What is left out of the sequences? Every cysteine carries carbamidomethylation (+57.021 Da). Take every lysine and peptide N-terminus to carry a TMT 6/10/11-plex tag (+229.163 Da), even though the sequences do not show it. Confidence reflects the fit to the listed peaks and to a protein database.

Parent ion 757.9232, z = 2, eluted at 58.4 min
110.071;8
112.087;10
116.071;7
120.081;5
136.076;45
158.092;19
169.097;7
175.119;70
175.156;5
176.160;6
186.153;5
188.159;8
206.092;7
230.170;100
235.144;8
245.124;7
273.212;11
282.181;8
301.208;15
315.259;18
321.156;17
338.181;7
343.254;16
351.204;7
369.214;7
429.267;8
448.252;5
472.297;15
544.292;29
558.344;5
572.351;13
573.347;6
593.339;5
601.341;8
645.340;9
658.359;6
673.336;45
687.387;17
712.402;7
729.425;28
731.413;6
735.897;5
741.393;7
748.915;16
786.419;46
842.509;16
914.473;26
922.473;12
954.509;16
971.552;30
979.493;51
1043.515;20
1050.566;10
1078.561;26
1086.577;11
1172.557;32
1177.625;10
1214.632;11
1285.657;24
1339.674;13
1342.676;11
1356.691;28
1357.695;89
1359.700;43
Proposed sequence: AQDEIPALSVSR
Confidence: very strong
Other candidates: none
Modifications: only the fixed ones | Elemental formula: C62[13C]4H112N17[15N]O22 | Calculated monoisotopic mass: 1513.8303 Da | Error: +1.0 ppm | Bond coverage: 8 of 11 | Taxon: Homo sapiens | Measured neutral mass: 1513.832 Da | Order not fixed by the main ion series: P6-A7, S9-S11
Marked peaks:
110.071;8 unknown
112.087;10 immonium R-NH3
116.071;7 unknown
120.081;5 unknown
136.076;45 unknown
158.092;19 y1-NH3
169.097;7 unknown
175.119;70 y1
175.156;5 unknown
176.160;6 unknown
186.153;5 unknown
188.159;8 unknown
206.092;7 unknown
230.170;100 whole tag
235.144;8 unknown
245.124;7 y2-NH3
273.212;11 a1
282.181;8 int IPA
301.208;15 b1
315.259;18 unknown
321.156;17 unknown
338.181;7 unknown
343.254;16 unknown
351.204;7 unknown
369.214;7 int PALS
429.267;8 b2
448.252;5 y4
472.297;15 unknown
544.292;29 b3
558.344;5 unknown
572.351;13 unknown
573.347;6 unknown
593.339;5 unknown
601.341;8 unknown
645.340;9 a4
658.359;6 unknown
673.336;45 b4
687.387;17 unknown
712.402;7 y7-NH3
729.425;28 y7
731.413;6 unknown
735.897;5 unknown
741.393;7 unknown
748.915;16 p-H2O++
786.419;46 b5
842.509;16 y8
914.473;26 unknown
922.473;12 unknown
954.509;16 b7
971.552;30 y9
979.493;51 unknown
1043.515;20 unknown
1050.566;10 b8-NH3
1078.561;26 unknown
1086.577;11 y10
1172.557;32 unknown
1177.625;10 unknown
1214.632;11 y11
1285.657;24 unknown
1339.674;13 unknown
1342.676;11 unknown
1356.691;28 unknown
1357.695;89 unknown
1359.700;43 unknown

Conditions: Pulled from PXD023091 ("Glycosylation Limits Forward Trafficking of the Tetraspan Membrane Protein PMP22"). Sample organism: Homo sapiens. Conditions of this sample: strain: HEK293; material: cell lysate; treatment: anti-myc co-immunoprecipitation (PMP22 bait); extract: anti-myc immunoprecipitate; method: TMT 6-plex, MudPIT LC-MS/MS. The digest was prepared with trypsin. How were the ions fragmented? By HCD.